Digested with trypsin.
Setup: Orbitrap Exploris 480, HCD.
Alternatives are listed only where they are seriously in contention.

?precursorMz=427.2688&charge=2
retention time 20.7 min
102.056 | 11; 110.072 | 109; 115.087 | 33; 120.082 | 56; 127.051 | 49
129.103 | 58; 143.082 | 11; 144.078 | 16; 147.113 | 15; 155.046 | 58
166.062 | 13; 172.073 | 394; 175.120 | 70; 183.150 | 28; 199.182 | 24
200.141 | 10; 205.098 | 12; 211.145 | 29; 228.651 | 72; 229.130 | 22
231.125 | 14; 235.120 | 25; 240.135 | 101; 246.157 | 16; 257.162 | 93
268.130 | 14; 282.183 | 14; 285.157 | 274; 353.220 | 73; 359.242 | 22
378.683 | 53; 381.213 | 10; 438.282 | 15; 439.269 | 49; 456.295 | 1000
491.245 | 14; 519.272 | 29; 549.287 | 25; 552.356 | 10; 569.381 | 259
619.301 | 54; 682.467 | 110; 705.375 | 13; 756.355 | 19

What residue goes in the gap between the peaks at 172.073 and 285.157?
A residue mass of 113.084, that of leucine or isoleucine (L/I), matches the observed gap of 113.084.

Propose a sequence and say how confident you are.
GNLLPIAR
ID confidence: near certain

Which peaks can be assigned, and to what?
ion	m/z
y1	175.120
y2	246.157
y3	359.242
y4	456.295
y4^2+	228.651
y5	569.381
y6	682.467
b2	172.073
b3	285.157
y2-17	229.130
y4-18	438.282
y4-17	439.269
y5-17	552.356
b2-17	155.046
b3-17	268.130
b4-17	381.213
a2	144.078
a3	257.162
internal LP-28	183.150
internal LP	211.145
internal PIA	282.183

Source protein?
Glucose-6-phosphate isomerase (pgi, A0A8S0XBH7), residues 189 to 196.

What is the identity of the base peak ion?
The ion at m/z 456.295 is y4, corresponding to the last 4 residues (PIAR), charge 1+.

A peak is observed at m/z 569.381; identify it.
The peak at m/z 569.381 is y5: the last 5 residues (LPIAR), charge 1+.